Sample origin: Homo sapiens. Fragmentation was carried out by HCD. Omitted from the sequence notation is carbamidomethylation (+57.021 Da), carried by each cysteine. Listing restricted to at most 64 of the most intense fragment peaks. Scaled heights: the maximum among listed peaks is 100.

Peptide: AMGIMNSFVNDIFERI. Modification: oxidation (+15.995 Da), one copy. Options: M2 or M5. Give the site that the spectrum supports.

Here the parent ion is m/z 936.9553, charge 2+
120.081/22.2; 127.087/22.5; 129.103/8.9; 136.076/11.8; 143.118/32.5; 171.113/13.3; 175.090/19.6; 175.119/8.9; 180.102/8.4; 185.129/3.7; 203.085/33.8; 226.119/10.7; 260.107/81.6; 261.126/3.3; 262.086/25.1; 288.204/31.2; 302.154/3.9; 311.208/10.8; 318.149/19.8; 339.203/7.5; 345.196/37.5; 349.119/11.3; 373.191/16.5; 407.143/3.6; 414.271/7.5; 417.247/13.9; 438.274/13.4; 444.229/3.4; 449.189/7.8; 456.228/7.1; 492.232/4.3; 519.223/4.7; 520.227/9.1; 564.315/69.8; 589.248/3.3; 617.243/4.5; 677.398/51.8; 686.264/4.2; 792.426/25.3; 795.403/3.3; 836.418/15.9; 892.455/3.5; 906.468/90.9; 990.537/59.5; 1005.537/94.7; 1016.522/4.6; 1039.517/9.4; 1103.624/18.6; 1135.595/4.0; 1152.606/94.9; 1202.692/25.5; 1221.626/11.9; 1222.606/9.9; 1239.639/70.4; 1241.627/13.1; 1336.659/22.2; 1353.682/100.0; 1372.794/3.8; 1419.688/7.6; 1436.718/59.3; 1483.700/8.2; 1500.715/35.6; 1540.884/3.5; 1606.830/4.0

A modification at M5 accounts for b2 at 203.085, b3 at 260.107 and y12 at 1500.715, whereas one at M2 does not. Modification site M5, peptide AMGIM[+15.9949]NSFVNDIFERI.

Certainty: 0.99
Explained peaks: 120.081 [imm F] | 143.118 [internal GI-28] | 171.113 [internal GI] | 175.090 [a2] | 203.085 [b2] | 260.107 [b3] | 261.126 [internal IM[+15.9949]] | 262.086 [internal M[+15.9949]N] | 288.204 [y2] | 302.154 [internal MGI] | 318.149 [internal GIM[+15.9949]] | 345.196 [a4] | 349.119 [internal M[+15.9949]NS] | 373.191 [b4] | 417.247 [y3] | 449.189 [internal MGIM[+15.9949]] | 456.228 [b5-64] | 492.232 [a5] | 520.227 [b5] | 564.315 [y4] | 617.243 [b6-17] | 677.398 [y5] | 792.426 [y6] | 906.468 [y7] | 1005.537 [y8] | 1152.606 [y9] | 1221.626 [y10-18] | 1222.606 [y10-17] | 1239.639 [y10] | 1336.659 [y11-17] | 1353.682 [y11] | 1436.718 [y12-64] | 1483.700 [y12-17] | 1500.715 [y12] | 1606.830 [y14-64]